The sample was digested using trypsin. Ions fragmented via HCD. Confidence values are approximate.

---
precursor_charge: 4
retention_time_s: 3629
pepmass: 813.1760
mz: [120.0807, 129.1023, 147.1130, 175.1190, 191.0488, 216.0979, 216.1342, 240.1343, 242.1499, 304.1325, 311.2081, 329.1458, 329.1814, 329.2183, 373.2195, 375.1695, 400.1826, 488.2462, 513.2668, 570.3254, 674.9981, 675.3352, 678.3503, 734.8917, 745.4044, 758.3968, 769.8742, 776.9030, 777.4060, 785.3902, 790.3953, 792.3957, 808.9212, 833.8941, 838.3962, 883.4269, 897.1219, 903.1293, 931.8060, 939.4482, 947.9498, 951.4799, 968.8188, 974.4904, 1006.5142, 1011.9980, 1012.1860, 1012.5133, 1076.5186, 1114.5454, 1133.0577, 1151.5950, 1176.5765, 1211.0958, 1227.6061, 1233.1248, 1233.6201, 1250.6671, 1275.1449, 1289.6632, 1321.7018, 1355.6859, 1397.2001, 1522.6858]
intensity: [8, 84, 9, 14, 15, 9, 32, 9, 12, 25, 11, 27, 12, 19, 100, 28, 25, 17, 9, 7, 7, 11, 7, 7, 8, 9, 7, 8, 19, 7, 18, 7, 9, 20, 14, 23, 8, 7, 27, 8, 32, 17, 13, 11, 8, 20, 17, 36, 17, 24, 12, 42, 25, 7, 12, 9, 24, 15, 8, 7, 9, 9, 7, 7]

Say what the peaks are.
y3 = 373.22, y25^3 iso1 = 1012.51, b2 = 216.13, y15^2 = 947.95, y23^3 = 931.81, y19^2 = 1176.58, y20^2 iso1 = 1233.62, y14^2 = 883.43, y16^2 = 1012.00, y13^2 = 833.89, b3 = 329.22, y4 = 488.25, y25^3 = 1012.19, y17^2 = 1076.52, y1 = 175.12, internal-LQS = 329.18, y18^2 = 1133.06, internal-LQ = 242.15, y24^3 = 974.49, b3-H2O = 311.21, y16^3 iso1 = 675.34, internal-QS = 216.10, y20^2 = 1233.12, precursor-NH3^4 = 808.92, imm. F = 120.08, y21^2 = 1289.66, y16^3 = 675.00, y23^2 = 1397.20

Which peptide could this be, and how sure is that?
SKLQSQLLSLEKEVEEYKNFRPDDPTR
ID confidence: very high